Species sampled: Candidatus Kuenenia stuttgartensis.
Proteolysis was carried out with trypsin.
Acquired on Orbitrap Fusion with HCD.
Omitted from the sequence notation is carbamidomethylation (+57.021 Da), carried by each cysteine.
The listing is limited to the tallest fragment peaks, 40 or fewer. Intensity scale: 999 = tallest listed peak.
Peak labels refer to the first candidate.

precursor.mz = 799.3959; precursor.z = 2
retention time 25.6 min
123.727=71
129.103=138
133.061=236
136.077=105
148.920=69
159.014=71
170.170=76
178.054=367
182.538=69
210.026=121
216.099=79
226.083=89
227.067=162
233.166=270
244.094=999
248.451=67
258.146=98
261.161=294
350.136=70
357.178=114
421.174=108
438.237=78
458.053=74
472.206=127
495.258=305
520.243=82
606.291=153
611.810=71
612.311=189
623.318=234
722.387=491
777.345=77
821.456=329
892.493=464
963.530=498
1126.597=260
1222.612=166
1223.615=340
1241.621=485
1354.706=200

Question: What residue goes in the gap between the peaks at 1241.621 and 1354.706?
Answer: The spacing of 113.085 matches leucine or isoleucine (L/I), whose residue mass is 113.084.

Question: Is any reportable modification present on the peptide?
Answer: No, nothing to report.

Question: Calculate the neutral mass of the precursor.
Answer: Using (m/z − 1.00728) × 2, the mass is 1596.777 Da.

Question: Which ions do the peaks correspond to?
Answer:
438.24 y3
495.26 y4
623.32 y5
722.39 y6
821.46 y7
892.49 y8
963.53 y9
1126.60 y10
1241.62 y11
1354.71 y12
244.09 b2
357.18 b3
472.21 b4
777.35 b7
129.10 y1-H2O
258.15 y2-NH3
606.29 y5-NH3
1223.62 y11-H2O
612.31 y11-H2O 2+
226.08 b2-H2O
227.07 b2-NH3
216.10 a2
350.14 internal DYA
421.17 internal DYAA
520.24 internal QIDY
136.08 immonium Y

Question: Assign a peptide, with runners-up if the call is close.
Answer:
1. DQIDYAAVVQGYQK [0.99]

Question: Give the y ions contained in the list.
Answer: y3, y4, y5, y6, y7, y8, y9, y10, y11 and y12.

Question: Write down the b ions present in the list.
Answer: b2, b3, b4 and b7.